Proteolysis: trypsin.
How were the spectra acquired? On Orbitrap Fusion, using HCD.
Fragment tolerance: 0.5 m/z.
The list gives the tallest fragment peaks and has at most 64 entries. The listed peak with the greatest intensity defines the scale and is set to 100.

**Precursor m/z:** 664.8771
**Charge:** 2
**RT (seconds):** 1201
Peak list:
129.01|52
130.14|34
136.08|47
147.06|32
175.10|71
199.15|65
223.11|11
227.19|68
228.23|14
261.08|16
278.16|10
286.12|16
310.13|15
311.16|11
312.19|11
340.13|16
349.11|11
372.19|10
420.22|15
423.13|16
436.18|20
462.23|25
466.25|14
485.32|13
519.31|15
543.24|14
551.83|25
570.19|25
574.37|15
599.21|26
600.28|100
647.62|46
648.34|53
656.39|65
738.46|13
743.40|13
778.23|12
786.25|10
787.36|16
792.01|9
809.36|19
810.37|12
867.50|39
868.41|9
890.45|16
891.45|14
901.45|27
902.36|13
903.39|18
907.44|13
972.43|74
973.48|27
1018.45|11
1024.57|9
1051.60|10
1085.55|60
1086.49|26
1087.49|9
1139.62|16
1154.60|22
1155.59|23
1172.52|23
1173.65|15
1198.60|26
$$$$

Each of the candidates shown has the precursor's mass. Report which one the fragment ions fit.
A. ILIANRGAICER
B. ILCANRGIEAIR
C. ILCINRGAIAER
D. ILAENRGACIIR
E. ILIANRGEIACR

ILIANRGEIACR, listed as E.

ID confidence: confident
Ion assignments:
175.10,y1
278.16,y2
349.11,y3
462.23,y4
648.34,y6
551.83,y10++
227.19,b2
340.13,b3
738.46,b7
867.50,b8
1051.60,b10
1154.60,b11
261.08,y2-NH3
787.36,y7-NH3
901.45,y8-NH3
972.43,y9-NH3
1085.55,y10-NH3
1198.60,y11-NH3
199.15,a2
312.19,a3
868.41,b8 iso1
902.36,y8-NH3 iso1
973.48,y9-NH3 iso1
1086.49,y10-NH3 iso1